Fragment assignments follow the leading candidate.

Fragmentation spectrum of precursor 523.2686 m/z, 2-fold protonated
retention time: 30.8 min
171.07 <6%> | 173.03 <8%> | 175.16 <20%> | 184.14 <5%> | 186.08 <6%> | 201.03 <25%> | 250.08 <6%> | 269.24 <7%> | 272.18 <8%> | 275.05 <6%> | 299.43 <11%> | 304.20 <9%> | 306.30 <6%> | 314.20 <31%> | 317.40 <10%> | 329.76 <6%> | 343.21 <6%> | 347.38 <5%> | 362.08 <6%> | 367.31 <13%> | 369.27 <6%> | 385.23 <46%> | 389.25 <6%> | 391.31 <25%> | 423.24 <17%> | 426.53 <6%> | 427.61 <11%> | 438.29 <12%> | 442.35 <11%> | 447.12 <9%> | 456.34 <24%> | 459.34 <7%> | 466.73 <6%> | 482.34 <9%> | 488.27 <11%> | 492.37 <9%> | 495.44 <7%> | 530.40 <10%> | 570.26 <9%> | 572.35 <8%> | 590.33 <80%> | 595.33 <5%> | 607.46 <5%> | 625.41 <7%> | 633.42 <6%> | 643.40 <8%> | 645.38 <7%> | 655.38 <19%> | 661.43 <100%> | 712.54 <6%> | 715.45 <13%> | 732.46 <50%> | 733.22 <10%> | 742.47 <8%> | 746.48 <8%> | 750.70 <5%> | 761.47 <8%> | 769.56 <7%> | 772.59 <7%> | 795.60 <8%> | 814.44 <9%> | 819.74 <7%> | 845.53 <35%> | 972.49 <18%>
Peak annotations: y1 (175.16); y2 (304.20); y3 (391.31); y5 (590.33); y6 (661.43); y7 (732.46); y8 (845.53); y8++ (423.24); b2 (201.03); b3 (314.20); b4 (385.23); b5 (456.34); b7 (655.38); b8 (742.47); y5-H2O (572.35); y6-H2O (643.40); b2-NH3 (184.14); b4-H2O (367.31); b5-H2O (438.29)
Likeliest peptide: AELAAAQSER 99%
Modifications: none | Formula: C42H72N14O17 | Calculated mass: 1044.5200 Da | Mass error: +2.5 ppm | Backbone bonds with an ion: 7 of 9 | Residues the ladder does not order: A1-E2, A6-Q7

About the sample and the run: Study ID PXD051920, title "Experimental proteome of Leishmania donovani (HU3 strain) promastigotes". The biological source of the sample is Leishmania donovani. Mid-log promastigotes lysed in SDS/urea buffer; S-Trap trypsin digestion or short-run SDS-PAGE in-gel digestion with trypsin or chymotrypsin; C18 desalting; nanoLC (180 min gradient, C18) on LTQ-Orbitrap Velos Pro, top-20 DDA with dynamic exclusion. Sample details: strain: HU3; material: promastigote cells; time: mid-logarithmic growth phase; medium: RPMI with 10% fetal bovine serum and hemin. Protease used: trypsin. Acquisition was done on LTQ Orbitrap Velos. Fragment masses are of low resolution, good to about 0.5 m/z.